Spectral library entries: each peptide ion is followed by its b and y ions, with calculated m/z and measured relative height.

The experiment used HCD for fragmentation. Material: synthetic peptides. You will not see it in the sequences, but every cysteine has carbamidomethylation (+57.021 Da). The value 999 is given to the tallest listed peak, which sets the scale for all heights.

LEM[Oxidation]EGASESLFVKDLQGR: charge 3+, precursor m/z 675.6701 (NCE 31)
175.119	90	y1
232.140	120	y2
243.134	549	b2
358.706	100	y6++
360.199	100	y3
390.169	170	b3
408.240	90	y7++
473.283	360	y4
481.775	140	y8++
519.212	30	b4
538.317	60	y9++
581.833	210	y10++
588.310	529	y5
646.354	170	y11++
689.870	579	y12++
716.405	599	y6
725.388	260	y13++
753.899	999	y14++
815.473	430	y7
818.420	669	y15++
891.938	380	y16++
956.459	80	y17++
962.542	450	y8
1075.626	100	y9
1162.658	200	y10
1291.700	40	y11
1378.733	60	y12

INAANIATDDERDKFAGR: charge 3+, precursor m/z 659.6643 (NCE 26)
175.119	10	y1
228.134	370	b2
299.171	240	b3
370.208	60	b4
425.238	10	y7++
484.251	50	b5
489.759	120	y8++
547.273	50	y9++
578.341	30	y5
597.336	40	b6
604.786	40	y10++
655.310	170	y11++
690.829	739	y12++
747.371	300	y13++
804.392	719	y14++
839.911	569	y15++
875.429	999	y16++
932.451	490	y17++

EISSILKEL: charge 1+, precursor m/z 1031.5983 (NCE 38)
132.102	36	y1
243.134	999	b2
261.145	48	y2
330.166	202	b3
389.239	392	y3
417.198	333	b4
530.282	119	b5
900.504	107	b8

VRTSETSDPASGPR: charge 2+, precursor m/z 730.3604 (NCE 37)
175.119	20	y1
256.177	40	b2
272.172	20	y2
329.193	20	y3
416.225	10	y4
573.299	30	b5
584.315	999	y6
674.347	10	b6
699.342	20	y7
786.374	30	y8
876.406	649	b8
887.422	40	y9
1016.464	30	y10
1044.496	20	b10
1103.496	50	y11
1131.528	10	b11
1188.549	30	b12
1204.544	70	y12